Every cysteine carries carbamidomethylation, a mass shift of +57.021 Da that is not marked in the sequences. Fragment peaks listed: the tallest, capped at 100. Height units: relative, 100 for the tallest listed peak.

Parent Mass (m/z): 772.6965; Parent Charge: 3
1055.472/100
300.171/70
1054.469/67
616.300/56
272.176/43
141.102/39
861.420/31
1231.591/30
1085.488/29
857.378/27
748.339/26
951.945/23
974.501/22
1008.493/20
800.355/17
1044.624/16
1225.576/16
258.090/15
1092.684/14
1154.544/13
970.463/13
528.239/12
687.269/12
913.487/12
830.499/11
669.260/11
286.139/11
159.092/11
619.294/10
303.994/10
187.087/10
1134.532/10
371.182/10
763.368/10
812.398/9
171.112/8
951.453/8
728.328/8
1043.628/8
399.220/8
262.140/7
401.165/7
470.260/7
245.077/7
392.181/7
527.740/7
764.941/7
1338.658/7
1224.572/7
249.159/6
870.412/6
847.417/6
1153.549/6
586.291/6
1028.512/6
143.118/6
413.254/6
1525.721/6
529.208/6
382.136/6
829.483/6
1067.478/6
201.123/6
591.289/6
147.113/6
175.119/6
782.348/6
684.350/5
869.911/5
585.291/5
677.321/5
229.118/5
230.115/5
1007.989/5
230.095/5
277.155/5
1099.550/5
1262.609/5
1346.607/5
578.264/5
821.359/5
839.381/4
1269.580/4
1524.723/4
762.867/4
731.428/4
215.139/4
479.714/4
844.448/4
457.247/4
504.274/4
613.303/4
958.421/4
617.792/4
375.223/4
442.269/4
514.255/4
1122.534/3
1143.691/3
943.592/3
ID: EDHFSALGLDPCLLEDELDK
Estimated probability: 0.99
Not ruled out: none
Modified residues: only the fixed ones
Mass error: +2.1 ppm
Cleavages seen: 17 of 19
Protein match: Transporter (SLC6A17, F1N1Q2)
Location: 414-433
Protein's organism: Bos taurus
Precursor neutral mass: 2315.068 Da
Peak identities:
147.11: y1
245.08: b2
262.14: y2
286.14: int. GLD
375.22: y3
382.14: b3
504.27: y4
529.21: b4
613.30: int. PCLLE
616.30: y10²⁺
619.29: y5
669.26: b6-H2O
687.27: b6
728.33: b13²⁺
748.34: y6
782.35: b7-H2O
800.36: b7
857.38: b8
861.42: y7
970.46: b9
974.50: y8
1067.48: b10-H2O
1085.49: b10
1134.53: y9
1231.59: y10
1346.61: y11

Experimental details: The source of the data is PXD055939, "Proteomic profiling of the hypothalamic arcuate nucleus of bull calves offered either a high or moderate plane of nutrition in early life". Organism of origin: Bos taurus. For digestion, trypsin was used. How were the spectra acquired? On Q Exactive HF, using HCD.